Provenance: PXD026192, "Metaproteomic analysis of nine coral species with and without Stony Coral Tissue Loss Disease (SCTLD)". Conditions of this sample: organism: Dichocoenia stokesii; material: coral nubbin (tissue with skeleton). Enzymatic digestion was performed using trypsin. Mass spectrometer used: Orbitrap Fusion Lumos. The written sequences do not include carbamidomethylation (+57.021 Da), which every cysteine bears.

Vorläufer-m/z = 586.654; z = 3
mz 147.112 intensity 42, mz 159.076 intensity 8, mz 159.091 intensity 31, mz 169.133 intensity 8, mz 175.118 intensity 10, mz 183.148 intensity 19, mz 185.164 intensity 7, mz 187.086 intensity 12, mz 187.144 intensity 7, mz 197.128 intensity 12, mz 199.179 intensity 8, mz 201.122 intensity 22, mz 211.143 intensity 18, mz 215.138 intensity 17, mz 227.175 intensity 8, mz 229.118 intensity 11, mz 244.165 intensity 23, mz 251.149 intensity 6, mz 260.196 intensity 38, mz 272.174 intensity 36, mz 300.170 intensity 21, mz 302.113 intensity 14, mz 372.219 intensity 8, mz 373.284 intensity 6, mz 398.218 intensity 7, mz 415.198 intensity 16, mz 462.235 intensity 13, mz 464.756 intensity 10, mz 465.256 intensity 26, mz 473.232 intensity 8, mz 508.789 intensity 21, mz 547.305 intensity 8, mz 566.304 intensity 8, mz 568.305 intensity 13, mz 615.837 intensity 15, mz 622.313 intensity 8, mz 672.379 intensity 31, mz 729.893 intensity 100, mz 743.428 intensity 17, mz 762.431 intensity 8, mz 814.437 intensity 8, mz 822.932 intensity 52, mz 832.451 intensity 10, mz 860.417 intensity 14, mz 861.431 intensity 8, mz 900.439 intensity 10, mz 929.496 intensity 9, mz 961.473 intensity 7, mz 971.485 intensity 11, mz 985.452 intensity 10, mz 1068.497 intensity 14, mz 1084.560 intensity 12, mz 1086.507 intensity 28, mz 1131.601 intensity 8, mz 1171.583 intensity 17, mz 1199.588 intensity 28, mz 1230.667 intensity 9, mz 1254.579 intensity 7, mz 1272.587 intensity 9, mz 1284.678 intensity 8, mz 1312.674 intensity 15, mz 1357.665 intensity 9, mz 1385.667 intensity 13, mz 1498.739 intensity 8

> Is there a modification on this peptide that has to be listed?
None.

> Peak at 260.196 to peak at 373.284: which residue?
A gap of 113.088 fits leucine or isoleucine (L/I), residue mass 113.084.

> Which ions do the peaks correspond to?
m/z 147.11: y1+
m/z 260.20: y2+
m/z 373.28: y3+
m/z 187.14: y3++
m/z 508.79: y9++
m/z 1131.60: y10+
m/z 566.30: y10++
m/z 1230.67: y11+
m/z 615.84: y11++
m/z 672.38: y12++
m/z 729.89: y13++
m/z 822.93: y14++
m/z 300.17: b2+
m/z 415.20: b3+
m/z 1385.67: b12+
m/z 1498.74: b13+
m/z 272.17: a2+
m/z 1357.67: a12+
m/z 197.13: internal-TI-H2O
m/z 199.18: internal-IL-CO
m/z 201.12: internal-DI-CO
m/z 215.14: internal-TI
m/z 227.18: internal-IL
m/z 229.12: internal-DI
m/z 302.11: internal-WD
m/z 159.09: Imm-W

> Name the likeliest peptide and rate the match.
IWDIVDDREAATILK
Probability: 0.99
Other candidates: none found

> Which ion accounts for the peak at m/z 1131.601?
That's y10+ at m/z 1131.601, in other words the last 10 residues (DDREAATILK), charge 1+.

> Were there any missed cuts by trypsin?
Number missed: 1, directly after R8.

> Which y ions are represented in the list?
y1, y2, y3, y9, y10, y11, y12, y13 and y14.

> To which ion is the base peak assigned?
The peak at m/z 729.893 is the ion y13++, which here means the last 13 residues (DIVDDREAATILK), charge 2+.